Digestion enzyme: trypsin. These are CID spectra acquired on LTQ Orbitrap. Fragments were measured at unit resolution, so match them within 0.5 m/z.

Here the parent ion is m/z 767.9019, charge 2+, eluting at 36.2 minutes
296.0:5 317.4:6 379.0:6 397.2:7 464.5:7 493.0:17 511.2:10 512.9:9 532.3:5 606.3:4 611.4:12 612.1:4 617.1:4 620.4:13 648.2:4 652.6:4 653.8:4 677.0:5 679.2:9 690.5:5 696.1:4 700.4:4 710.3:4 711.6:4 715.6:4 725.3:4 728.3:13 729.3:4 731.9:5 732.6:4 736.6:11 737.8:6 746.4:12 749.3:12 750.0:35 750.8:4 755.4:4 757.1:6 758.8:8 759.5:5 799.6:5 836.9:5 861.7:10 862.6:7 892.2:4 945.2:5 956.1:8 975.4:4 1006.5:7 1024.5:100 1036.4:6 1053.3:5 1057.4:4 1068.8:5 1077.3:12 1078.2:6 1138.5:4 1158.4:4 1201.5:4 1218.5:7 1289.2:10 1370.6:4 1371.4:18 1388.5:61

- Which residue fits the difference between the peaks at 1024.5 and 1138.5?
  The spacing comes out at 114.0. That corresponds to asparagine (N), residue mass 114.0.

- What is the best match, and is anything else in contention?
  (-17.03)-QAITNPQSTFFAVK (99%)

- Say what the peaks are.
  y_3 +AVK (317.4); y_5 +FF (611.4); y_7 +ST (799.6); y_9 +PQ (1024.5); y_9^2 (512.9); y_10 +N (1138.5); y_11^2 +T (620.4); y_12^2 +I (677.0); b_3 +(-17.03)-QAI (296.0); b_4 +T (397.2); b_5 +N (511.2); b_7 +PQ (736.6); b_11 (1218.5); b_13 +AV (1388.5); y_9-H2O (1006.5); b_5-H2O (493.0); b_11-NH3 (1201.5); b_13-H2O (1370.6); b_13-NH3 (1371.4)

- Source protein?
  Heat shock 70 kDa protein, mitochondrial, putative (Tb06.4F7.750, Q585X3), residues 81 to 94.

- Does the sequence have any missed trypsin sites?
  Count: 0.

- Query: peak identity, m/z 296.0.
  At m/z 296.0 the ion is b_3, which denotes the first 3 residues (QAI), charge 1+.

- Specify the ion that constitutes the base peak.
  m/z 1024.5 corresponds to y_9, i.e. the last 9 residues (PQSTFFAVK), charge 1+.